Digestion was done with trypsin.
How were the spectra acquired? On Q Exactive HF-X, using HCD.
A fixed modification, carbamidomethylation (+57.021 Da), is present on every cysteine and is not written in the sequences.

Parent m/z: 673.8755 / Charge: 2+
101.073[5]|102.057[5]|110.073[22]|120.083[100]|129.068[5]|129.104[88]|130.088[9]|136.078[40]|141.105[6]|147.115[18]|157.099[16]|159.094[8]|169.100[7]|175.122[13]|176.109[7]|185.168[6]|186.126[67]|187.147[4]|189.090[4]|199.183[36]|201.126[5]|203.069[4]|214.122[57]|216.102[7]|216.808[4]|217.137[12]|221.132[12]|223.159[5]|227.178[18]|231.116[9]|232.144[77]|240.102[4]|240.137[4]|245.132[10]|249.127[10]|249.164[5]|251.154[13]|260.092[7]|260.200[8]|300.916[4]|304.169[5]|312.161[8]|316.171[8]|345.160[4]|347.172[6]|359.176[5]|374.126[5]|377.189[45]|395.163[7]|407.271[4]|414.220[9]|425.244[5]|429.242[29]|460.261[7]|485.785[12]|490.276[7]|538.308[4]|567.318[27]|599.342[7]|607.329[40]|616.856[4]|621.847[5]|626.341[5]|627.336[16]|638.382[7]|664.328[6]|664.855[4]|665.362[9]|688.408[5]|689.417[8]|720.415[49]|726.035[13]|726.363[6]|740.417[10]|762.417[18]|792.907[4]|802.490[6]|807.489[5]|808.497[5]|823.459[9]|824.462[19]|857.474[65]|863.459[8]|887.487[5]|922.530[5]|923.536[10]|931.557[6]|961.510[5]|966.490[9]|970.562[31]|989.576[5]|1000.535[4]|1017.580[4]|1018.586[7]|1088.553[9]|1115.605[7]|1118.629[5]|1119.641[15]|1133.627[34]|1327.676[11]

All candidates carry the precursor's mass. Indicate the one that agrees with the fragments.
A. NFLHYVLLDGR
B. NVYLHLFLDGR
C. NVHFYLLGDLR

Chosen: B (NVYLHLFLDGR). Compare the matched b and y ions: 5 for A, 18 for B and 6 for C.

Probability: 99%
What each peak is: 175.12 is y1, 232.14 is y2, 347.17 is y3, 460.26 is y4, 607.33 is y5, 304.17 is y5^2, 720.42 is y6, 857.47 is y7, 429.24 is y7^2, 970.56 is y8, 485.79 is y8^2, 1133.63 is y9, 567.32 is y9^2, 616.86 is y10^2, 214.12 is b2, 377.19 is b3, 490.28 is b4, 627.34 is b5, 740.42 is b6, 887.49 is b7, 1115.61 is b9, 359.18 is b3-18, 186.13 is a2, 599.34 is a5, 665.36 is prec-17^2, 223.16 is internal LH-28, 251.15 is internal LH, 414.22 is internal YLH, 110.07 is immonium H, 120.08 is immonium F, 136.08 is immonium Y
Looks chimeric with: SDGYVWVSYIR (2+, m/z 672.84): 203.07 is b2, 260.09 is b3, 538.31 is y4, 823.46 is y6, 922.53 is y7